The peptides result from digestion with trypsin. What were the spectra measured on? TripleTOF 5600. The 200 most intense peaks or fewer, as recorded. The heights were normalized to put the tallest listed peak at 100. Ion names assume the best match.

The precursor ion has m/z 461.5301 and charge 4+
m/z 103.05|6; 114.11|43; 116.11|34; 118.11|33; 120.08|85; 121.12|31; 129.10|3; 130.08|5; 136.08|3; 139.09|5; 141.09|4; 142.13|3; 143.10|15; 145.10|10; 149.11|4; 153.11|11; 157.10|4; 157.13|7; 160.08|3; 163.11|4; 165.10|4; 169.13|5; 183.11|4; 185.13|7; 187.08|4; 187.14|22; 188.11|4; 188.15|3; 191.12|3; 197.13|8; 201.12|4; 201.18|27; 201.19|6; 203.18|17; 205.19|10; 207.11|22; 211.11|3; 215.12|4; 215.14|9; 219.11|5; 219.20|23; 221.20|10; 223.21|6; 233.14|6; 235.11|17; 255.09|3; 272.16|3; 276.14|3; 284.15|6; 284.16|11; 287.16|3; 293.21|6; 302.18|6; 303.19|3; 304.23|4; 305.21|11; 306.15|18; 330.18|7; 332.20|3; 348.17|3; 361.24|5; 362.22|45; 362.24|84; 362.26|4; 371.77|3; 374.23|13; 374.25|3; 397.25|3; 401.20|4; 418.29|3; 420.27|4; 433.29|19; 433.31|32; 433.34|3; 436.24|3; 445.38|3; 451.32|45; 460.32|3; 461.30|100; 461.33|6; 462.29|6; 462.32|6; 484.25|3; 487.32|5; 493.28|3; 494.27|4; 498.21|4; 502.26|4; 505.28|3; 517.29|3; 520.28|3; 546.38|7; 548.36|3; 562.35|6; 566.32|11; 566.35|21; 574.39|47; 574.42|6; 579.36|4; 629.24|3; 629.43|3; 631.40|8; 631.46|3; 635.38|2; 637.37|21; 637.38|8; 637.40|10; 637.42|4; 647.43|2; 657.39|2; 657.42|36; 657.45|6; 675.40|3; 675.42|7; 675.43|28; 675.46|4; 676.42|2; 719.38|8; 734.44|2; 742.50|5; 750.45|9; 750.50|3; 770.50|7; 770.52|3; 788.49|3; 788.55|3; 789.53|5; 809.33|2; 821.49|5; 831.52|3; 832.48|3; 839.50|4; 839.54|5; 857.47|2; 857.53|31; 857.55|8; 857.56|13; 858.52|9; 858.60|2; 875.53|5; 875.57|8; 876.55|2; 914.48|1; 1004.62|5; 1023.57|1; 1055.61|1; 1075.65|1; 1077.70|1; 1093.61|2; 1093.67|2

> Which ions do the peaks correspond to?
y1 +K[+304.2054] at 451.32, y2 +D at 566.35, y3 +A at 637.38, y7 at 1055.61, y9(2+) +TL at 635.38, b1 +[+304.2054]-G at 362.24, b3 +VL at 574.39, b4 +T at 675.43, b6 +LS at 875.57, b8 +FA at 1093.67, b4-H2O at 657.42, b5-H2O at 770.50, b6-H2O at 857.53, b7-H2O at 1004.62, b8-H2O at 1075.65, a2 at 433.31, a3 at 546.38, internal SFA at 306.15, internal FAL at 332.20, tag ion at 305.21, tag reporter at 114.11, tag reporter at 116.11, tag reporter at 118.11, tag reporter at 121.12

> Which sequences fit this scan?
[+304.2054]-GVLTLSFALADK[+304.2054] [very strong]

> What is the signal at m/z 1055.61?
The peak at m/z 1055.61 is the ion y7, which here means the last 7 residues (SFALADK), charge 1+.

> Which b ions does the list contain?
b1, b3, b4, b6 and b8.